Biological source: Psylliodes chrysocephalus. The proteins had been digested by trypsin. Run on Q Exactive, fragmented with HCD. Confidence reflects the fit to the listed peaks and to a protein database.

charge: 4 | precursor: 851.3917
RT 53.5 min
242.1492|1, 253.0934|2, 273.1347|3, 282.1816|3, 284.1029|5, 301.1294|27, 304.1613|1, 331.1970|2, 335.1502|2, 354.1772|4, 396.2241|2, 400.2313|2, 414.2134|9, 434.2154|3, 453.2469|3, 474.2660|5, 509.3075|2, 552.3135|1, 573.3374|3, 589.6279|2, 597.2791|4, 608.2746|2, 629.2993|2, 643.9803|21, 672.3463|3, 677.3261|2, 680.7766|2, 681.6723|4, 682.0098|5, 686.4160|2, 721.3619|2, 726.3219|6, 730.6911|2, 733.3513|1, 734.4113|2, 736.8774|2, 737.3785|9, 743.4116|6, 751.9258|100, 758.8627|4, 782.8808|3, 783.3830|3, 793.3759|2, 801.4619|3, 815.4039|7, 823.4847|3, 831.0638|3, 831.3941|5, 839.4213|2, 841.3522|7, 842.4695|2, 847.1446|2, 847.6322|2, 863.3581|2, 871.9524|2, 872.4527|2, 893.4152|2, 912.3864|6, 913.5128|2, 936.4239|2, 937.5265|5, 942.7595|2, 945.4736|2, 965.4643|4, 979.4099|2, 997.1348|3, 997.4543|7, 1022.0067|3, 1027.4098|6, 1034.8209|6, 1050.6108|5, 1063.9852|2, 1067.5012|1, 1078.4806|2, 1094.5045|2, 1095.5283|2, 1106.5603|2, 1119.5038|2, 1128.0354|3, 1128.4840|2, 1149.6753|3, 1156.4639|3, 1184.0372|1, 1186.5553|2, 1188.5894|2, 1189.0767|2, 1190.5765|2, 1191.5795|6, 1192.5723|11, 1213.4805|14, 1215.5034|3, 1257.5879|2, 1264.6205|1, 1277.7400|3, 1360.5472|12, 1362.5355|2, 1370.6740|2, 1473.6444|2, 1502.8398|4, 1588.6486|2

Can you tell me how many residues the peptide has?
Peptide length = 28 residues.

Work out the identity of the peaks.
y2 +C[+57.0215]R = 335.1502, y3 +V = 434.2154, y4 +Y = 597.2791, y5 +E = 726.3219, y6 +D = 841.3522, y7 +A = 912.3864, y8 +D = 1027.4098, y9 +E = 1156.4639, y10 +G = 1213.4805, y11 +F = 1360.5472, y11(2+) = 680.7766, y12 +I = 1473.6444, y13 +D = 1588.6486, y14(2+) +H = 863.3581, y18(2+) = 1094.5045, y24(3+) = 942.7595, y25(3+) +Y = 997.1348, y26(3+) +I = 1034.8209, b2 +YH = 301.1294, b3 +I = 414.2134, b8 = 979.4099, b9 +V = 1078.4806, b10(2+) +H = 608.2746, b12(2+) +HL = 733.3513, b13(2+) +V = 782.8808, b14(2+) +I = 839.4213, b16(2+) +HD = 965.4643, b16(3+) = 643.9803, b17(2+) +I = 1022.0067, b17(3+) = 681.6723, b18(2+) +F = 1095.5283, b18(3+) = 730.6911, b20(2+) +GE = 1188.5894, b21(3+) +D = 831.0638, a2 = 273.1347, precursor-17(4+) = 847.1446, b17(3+) 13C = 682.0098, b13(2+) 13C = 783.3830, b21(3+) 13C = 831.3941

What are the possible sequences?
YHIYSEGEVHHLVIHDIFGEDADEYVC[+57.0215]R [firm, 99%]

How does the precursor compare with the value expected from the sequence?
Calc. m/z 851.3926, error -1.0 ppm.

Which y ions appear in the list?
y2, y3, y4, y5, y6, y7, y8, y9, y10, y11, y12, y13, y14, y18, y24, y25 and y26.